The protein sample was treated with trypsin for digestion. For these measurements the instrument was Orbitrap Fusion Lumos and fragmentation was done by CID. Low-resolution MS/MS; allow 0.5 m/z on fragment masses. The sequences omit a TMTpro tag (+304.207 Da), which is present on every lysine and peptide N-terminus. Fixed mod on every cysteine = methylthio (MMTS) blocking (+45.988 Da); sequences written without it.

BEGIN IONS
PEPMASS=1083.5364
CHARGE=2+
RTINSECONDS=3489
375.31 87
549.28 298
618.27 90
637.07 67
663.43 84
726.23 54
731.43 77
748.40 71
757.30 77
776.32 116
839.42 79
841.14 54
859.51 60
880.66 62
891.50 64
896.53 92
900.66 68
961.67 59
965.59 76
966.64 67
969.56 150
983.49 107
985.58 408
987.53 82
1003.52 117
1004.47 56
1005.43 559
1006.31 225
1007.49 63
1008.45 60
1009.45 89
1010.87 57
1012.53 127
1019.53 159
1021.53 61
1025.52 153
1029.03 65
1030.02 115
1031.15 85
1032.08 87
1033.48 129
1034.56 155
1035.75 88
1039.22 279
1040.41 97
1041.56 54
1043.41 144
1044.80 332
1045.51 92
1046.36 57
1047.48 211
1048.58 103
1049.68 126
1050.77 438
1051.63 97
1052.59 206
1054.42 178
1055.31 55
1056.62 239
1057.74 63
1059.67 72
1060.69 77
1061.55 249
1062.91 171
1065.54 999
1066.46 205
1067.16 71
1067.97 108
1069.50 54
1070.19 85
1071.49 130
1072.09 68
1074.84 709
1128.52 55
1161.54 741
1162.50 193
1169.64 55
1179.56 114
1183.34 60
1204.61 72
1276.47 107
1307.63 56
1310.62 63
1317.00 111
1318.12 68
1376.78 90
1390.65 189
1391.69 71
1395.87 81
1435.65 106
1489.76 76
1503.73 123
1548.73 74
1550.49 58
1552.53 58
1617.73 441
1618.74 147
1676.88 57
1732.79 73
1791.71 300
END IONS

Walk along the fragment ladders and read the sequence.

At charge 2+, a precursor m/z of 1083.5364 gives a neutral mass of 2165.058 Da.

y ions: C-terminus first, starting mass water plus a proton (19.018):
y 375.31: +356.29 = an unassigned stretch
y 618.27: +242.96 = a gap that may be D + Q, or E + N, or G + W, or R + S (this step gives no order)
y 731.43: +113.16 = L/I
y 859.51: +128.08 = Q
y 987.53: +128.02 = Q
y 1161.54: +174.01 = perhaps S + S
y 1276.47: +114.93 = D
y 1390.65: +114.18 = N
y 1503.73: +113.08 = L/I
y 1617.73: +114.00 = N
y 1732.79: +115.06 = D
How far from the last y ion to MH+? 433.28 = E with the terminal +304.21

b series from the N-terminal end, starting value H+ (1.007):
b2 549.28: +548.27 = a gap that may be D + E, or F + P, or L/I + M, or M(+15.99) + P, after taking off the terminal +304.21 (this step gives no order)
b3 663.43: +114.15 = N
b4 776.32: +112.89 = L/I
b6 1005.43: +229.11 = a gap that may be D + N, or Q + T (this step gives no order)
b8 1179.56: +174.13 = perhaps S + S
b9 1307.63: +128.07 = Q
b10 1435.65: +128.02 = Q
b11 1548.73: +113.08 = L/I
b12 1676.88: +128.15 = Q
b13 1791.71: +114.83 = D
Subtracting water and the last b ion from MH+: 356.34 = an unassigned stretch

What the steps support is EDNLND[gap 174.13]QQLQD[gap 356.29]; they leave the rest open. Leu and Ile weigh the same, so both are written L.

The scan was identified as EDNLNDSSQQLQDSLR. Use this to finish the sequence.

The gap of 174.13 is SS, calculated 174.064.
The gap of 356.29 is SLR, calculated 356.217.
The peptide's calculated mass is 2165.052 Da.

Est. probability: 99%
Fragment ions:
1161.54 → y10
1074.84 → p-H2O++
1005.43 → b6
1617.73 → y14
1791.71 → b13
549.28 → b2
1006.31 → b6 13C
1390.65 → y12
969.56 → y8-H2O
1618.74 → y14 13C
1503.73 → y13
776.32 → b4
1179.56 → b8
1276.47 → y11
1435.65 → b10
618.27 → y5
375.31 → y3
663.43 → b3
987.53 → y8
731.43 → y6
1548.73 → b11
1732.79 → y15
748.40 → a4
1391.69 → y12 13C
859.51 → y7
1676.88 → b12
1307.63 → b9